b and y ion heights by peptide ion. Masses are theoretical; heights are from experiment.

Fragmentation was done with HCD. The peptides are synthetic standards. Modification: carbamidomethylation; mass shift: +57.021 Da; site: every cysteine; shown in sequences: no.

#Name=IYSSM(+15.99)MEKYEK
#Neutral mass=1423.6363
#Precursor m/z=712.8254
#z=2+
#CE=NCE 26
| No. | mass | INTENSITY (%) | Annotation |
| :--- | :--- | :--- | :--- |
| 1 | 147.113 | 16 | y1 |
| 2 | 277.155 | 60 | b2 |
| 3 | 364.187 | 10 | b3 |
| 4 | 439.219 | 14 | y3 |
| 5 | 574.752 | 70 | y9^2 |
| 6 | 575.251 | 37 | b9^2 |
| 7 | 656.283 | 67 | y10^2 |
| 8 | 974.432 | 15 | y7 |
| 9 | 1061.464 | 33 | y8 |
| 10 | 1148.496 | 100 | y9 |
| 11 | 1149.495 | 45 | b9 |

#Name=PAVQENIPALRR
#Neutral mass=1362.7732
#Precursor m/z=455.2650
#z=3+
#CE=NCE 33
| No. | mass | INTENSITY (%) | Annotation |
| :--- | :--- | :--- | :--- |
| 1 | 169.097 | 42 | b2 |
| 2 | 175.119 | 27 | y1 |
| 3 | 268.166 | 10 | b3 |
| 4 | 306.701 | 14 | y5^2 |
| 5 | 331.220 | 1 | y2 |
| 6 | 363.243 | 1 | y6^2 |
| 7 | 396.224 | 3 | b4 |
| 8 | 420.264 | 12 | y7^2 |
| 9 | 484.785 | 20 | y8^2 |
| 10 | 525.267 | 4 | b5 |
| 11 | 548.815 | 49 | y9^2 |
| 12 | 598.349 | 84 | y10^2 |
| 13 | 612.394 | 16 | y5 |
| 14 | 633.867 | 100 | y11^2 |
| 15 | 639.310 | 5 | b6 |
| 16 | 752.394 | 1 | b7 |
| 17 | 968.564 | 2 | y8 |

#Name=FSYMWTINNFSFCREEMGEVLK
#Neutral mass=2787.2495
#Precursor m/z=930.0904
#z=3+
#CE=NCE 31
| No. | mass | INTENSITY (%) | Annotation |
| :--- | :--- | :--- | :--- |
| 1 | 147.113 | 32 | y1 |
| 2 | 235.108 | 22 | b2 |
| 3 | 260.197 | 30 | y2 |
| 4 | 359.265 | 14 | y3 |
| 5 | 398.171 | 52 | b3 |
| 6 | 545.329 | 11 | y5 |
| 7 | 816.381 | 8 | y13^2 |
| 8 | 873.403 | 13 | y14^2 |
| 9 | 986.966 | 48 | y16^2 |
| 10 | 992.429 | 8 | b15^2 |
| 11 | 1037.490 | 100 | y17^2 |
| 12 | 1130.530 | 93 | y18^2 |
| 13 | 1196.050 | 17 | y19^2 |
| 14 | 1277.582 | 12 | y20^2 |

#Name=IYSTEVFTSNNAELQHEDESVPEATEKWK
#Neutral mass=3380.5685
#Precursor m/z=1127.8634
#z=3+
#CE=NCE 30
| No. | mass | INTENSITY (%) | Annotation |
| :--- | :--- | :--- | :--- |
| 1 | 277.155 | 45 | b2 |
| 2 | 333.192 | 8 | y2 |
| 3 | 364.187 | 12 | b3 |
| 4 | 461.287 | 18 | y3 |
| 5 | 494.759 | 10 | y8^2 |
| 6 | 594.277 | 26 | b5 |
| 7 | 693.345 | 20 | b6 |
| 8 | 762.414 | 11 | y6 |
| 9 | 988.510 | 97 | y8 |
| 10 | 1027.987 | 13 | y17^2 |
| 11 | 1028.494 | 11 | b9 |
| 12 | 1120.527 | 18 | y19^2 |
| 13 | 1221.064 | 23 | y21^2 |
| 14 | 1271.588 | 47 | y22^2 |
| 15 | 1303.653 | 12 | y11 |
| 16 | 1345.122 | 58 | y23^2 |
| 17 | 1346.106 | 100 | b24^2 |
| 18 | 1394.657 | 23 | y24^2 |
| 19 | 1684.781 | 10 | y14 |

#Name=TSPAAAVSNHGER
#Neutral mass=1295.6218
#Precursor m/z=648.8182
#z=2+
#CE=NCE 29
| No. | mass | INTENSITY (%) | Annotation |
| :--- | :--- | :--- | :--- |
| 1 | 175.119 | 2 | y1 |
| 2 | 189.087 | 3 | b2 |
| 3 | 357.177 | 4 | b4 |
| 4 | 361.183 | 3 | y3 |
| 5 | 428.214 | 3 | b5 |
| 6 | 470.733 | 6 | y9^2 |
| 7 | 498.242 | 2 | y4 |
| 8 | 499.251 | 4 | b6 |
| 9 | 506.252 | 2 | y10^2 |
| 10 | 554.778 | 100 | y11^2 |
| 11 | 598.294 | 5 | y12^2 |
| 12 | 612.285 | 2 | y5 |
| 13 | 699.317 | 15 | y6 |
| 14 | 798.385 | 12 | y7 |
| 15 | 799.394 | 4 | b9 |
| 16 | 869.422 | 15 | y8 |
| 17 | 940.460 | 10 | y9 |
| 18 | 1011.497 | 4 | y10 |
| 19 | 1108.549 | 5 | y11 |

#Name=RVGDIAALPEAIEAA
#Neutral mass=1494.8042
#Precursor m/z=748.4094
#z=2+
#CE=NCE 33
| No. | mass | INTENSITY (%) | Annotation |
| :--- | :--- | :--- | :--- |
| 1 | 161.092 | 6 | y2 |
| 2 | 290.135 | 4 | y3 |
| 3 | 342.195 | 5 | b7^2 |
| 4 | 398.737 | 11 | b8^2 |
| 5 | 403.219 | 1 | y4 |
| 6 | 428.225 | 6 | b4 |
| 7 | 447.264 | 6 | b9^2 |
| 8 | 511.785 | 16 | b10^2 |
| 9 | 547.304 | 20 | b11^2 |
| 10 | 603.846 | 3 | b12^2 |
| 11 | 612.346 | 6 | b6 |
| 12 | 668.367 | 1 | b13^2 |
| 13 | 683.383 | 24 | b7 |
| 14 | 700.351 | 7 | y7 |
| 15 | 796.468 | 100 | b8 |
| 16 | 813.435 | 1 | y8 |
| 17 | 1022.563 | 19 | b10 |
| 18 | 1093.600 | 46 | b11 |
| 19 | 1206.684 | 12 | b12 |
| 20 | 1335.727 | 5 | b13 |

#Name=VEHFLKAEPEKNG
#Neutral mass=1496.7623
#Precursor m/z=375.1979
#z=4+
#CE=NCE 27
| No. | mass | INTENSITY (%) | Annotation |
| :--- | :--- | :--- | :--- |
| 1 | 190.082 | 23 | y2 |
| 2 | 272.640 | 76 | y5^2 |
| 3 | 318.177 | 61 | y3 |
| 4 | 318.840 | 8 | b8^3 |
| 5 | 329.182 | 11 | y9^3 |
| 6 | 366.177 | 43 | b3 |
| 7 | 413.235 | 9 | b7^2 |
| 8 | 423.891 | 38 | y11^3 |
| 9 | 436.727 | 14 | y8^2 |
| 10 | 447.220 | 31 | y4 |
| 11 | 466.905 | 57 | y12^3 |
| 12 | 477.756 | 22 | b8^2 |
| 13 | 493.269 | 24 | y9^2 |
| 14 | 513.246 | 8 | b4 |
| 15 | 526.282 | 19 | b9^2 |
| 16 | 544.273 | 100 | y5 |
| 17 | 566.803 | 38 | y10^2 |
| 18 | 626.330 | 34 | b5 |
| 19 | 825.462 | 9 | b7 |
| 20 | 872.447 | 8 | y8 |